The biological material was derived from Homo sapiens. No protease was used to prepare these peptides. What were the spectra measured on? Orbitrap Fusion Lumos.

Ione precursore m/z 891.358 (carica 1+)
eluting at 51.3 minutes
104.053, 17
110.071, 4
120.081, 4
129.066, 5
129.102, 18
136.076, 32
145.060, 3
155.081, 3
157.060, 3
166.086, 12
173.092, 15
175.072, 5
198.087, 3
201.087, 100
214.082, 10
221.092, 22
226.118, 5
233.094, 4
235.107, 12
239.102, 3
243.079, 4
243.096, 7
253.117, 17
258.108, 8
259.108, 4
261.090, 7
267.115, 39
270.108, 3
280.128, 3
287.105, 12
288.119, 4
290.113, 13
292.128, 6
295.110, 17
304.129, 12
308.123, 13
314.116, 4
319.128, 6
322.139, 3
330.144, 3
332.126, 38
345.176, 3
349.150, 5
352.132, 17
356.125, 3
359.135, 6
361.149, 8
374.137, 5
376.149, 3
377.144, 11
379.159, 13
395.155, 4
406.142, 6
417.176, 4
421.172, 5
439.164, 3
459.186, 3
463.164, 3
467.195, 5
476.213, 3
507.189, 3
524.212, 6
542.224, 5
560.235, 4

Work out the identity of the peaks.
166.086 y1 +F, 253.117 y2 +S, 560.235 y5 +YGS, 201.087 b2 +AE, 332.126 b3 +M, 235.107 y2-H2O, 322.139 y3-H2O, 379.159 y4-H2O, 542.224 y5-H2O, 173.092 a2, 304.129 a3, 145.060 int(GS), 157.060 int(SS-H2O), 175.072 int(SS), 221.092 int(YG), 233.094 int(EM-CO), 243.079 int(EM-H2O), 261.090 int(EM), 267.115 int(MY-CO), 290.113 int(YGS-H2O), 295.110 int(MY), 308.123 int(YGS), 352.132 int(MYG), 395.155 int(YGSS), 439.164 int(MYGS), 104.053 imm M, 120.081 imm F, 136.076 imm Y

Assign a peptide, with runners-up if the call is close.
1. AEMYGSSF, 99%

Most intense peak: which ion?
At m/z 201.087 the ion is b2, which denotes the first 2 residues (AE), charge 1+.

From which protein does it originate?
Heterogeneous nuclear ribonucleoprotein C-like 1 (HNRNPCL1, O60812), residues 102 to 109; number of other genes with the same peptide: 2.